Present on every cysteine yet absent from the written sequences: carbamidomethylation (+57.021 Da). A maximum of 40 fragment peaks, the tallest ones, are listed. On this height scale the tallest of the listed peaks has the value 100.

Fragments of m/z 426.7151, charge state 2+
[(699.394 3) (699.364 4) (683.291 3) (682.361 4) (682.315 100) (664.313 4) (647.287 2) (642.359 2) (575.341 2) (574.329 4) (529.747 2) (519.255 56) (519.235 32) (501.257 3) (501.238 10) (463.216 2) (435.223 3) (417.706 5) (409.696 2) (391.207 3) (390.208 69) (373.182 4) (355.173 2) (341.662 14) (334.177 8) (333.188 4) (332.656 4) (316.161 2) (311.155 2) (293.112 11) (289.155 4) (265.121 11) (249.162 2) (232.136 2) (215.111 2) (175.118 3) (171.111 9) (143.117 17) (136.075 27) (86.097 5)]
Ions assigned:
175.118: y1 +R
333.188: y3 +TG
390.208: y4 +G
519.255: y5 +E
682.315: y6 +Y
341.662: y6²⁺
171.111: b2 +GL
334.177: b3 +Y
463.216: b4 +E
215.111: y2-NH3
373.182: y4-NH3
501.238: y5-H2O
664.313: y6-H2O
332.656: y6-H2O²⁺
316.161: b3-H2O
143.117: a2
435.223: a4
417.706: precursor-H2O²⁺
293.112: internal YE
86.097: immonium L/I
136.075: immonium Y
Ranking: {"GLYEGTGR": 0.90}
Modifications: none | Molecular formula: C36H57N11O13 | Intensity explained: 80% | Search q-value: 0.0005 | Order taken from the database: G1-L2, T6-G7

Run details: Sample source (organism): Homo sapiens. The sample: strain: 201B7 induced pluripotent stem cell line (passage 32); material: cell lysate tryptic digest. Protease used: trypsin. MS/MS acquired on TripleTOF 5600.